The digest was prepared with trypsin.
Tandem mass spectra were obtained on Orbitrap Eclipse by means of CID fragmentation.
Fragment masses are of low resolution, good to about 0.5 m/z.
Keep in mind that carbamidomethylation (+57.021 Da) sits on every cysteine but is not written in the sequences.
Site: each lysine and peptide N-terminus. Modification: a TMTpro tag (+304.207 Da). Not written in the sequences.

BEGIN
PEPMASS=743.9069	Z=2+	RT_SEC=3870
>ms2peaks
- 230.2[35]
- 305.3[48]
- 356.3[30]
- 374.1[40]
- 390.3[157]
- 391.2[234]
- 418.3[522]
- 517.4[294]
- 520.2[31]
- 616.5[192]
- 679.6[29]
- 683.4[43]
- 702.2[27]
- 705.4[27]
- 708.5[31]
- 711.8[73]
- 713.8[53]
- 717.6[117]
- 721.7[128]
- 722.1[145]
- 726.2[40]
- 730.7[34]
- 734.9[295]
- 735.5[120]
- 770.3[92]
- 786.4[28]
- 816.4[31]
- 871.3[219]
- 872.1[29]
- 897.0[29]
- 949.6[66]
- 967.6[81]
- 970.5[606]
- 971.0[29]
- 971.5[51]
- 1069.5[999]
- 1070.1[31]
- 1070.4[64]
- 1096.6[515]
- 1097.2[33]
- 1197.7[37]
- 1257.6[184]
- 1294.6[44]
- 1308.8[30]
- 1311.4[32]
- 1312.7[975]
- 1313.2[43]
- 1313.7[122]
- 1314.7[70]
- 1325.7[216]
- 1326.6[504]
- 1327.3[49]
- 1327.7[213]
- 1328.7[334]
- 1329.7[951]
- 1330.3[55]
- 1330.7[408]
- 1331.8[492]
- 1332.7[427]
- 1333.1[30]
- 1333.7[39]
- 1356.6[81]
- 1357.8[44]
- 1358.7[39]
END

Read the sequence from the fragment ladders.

Precursor at m/z 743.9069 and 2+, hence neutral mass 1485.799 Da.

Take water plus a proton (19.018) as the start and read the y series from the C-terminus:
y(n) 391.2: +372.2 = maybe W + W
y(n) 520.2: +129.0 = E
y(n) 683.4: +163.2 = Y
y(n) 770.3: +86.9 = S
y(n) 871.3: +101.0 = T
y(n) 970.5: +99.2 = V
y(n) 1069.5: +99.0 = V
From the last y ion to the intact peptide (MH+): 417.3 = L/I with the terminal +304.21

b-ion series, N-terminus onward, starting at 1.007 (a proton):
b1 418.3: +417.3 = L/I with the terminal +304.21
b2 517.4: +99.1 = V
b3 616.5: +99.1 = V
b4 717.6: +101.1 = T
b6 967.6: +250.0 = perhaps H + L/I, or S + Y (order unknown)
b7 1096.6: +129.0 = E
b8 1197.7: +101.1 = T
b9 1312.7: +115.0 = D
The last b ion falls 156.1 short of MH+ minus water, which corresponds to R

Spectrum assigned to LVVTSYETDR (calc. 1485.800 Da). Telling L from I takes more than these masses.

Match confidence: 99%
Identified fragments: 1069.5 [y9], 1312.7 [b9], 970.5 [y8], 418.3 [b1], 1096.6 [b7], 734.9 [prec-18(2+)], 517.4 [b2], 391.2 [y3], 871.3 [y7], 616.5 [b3], 390.3 [a1], 717.6 [b4], 770.3 [y6], 967.6 [b6], 949.6 [b6-18], 683.4 [y5], 1197.7 [b8], 520.2 [y4], 872.1 [y7 13C]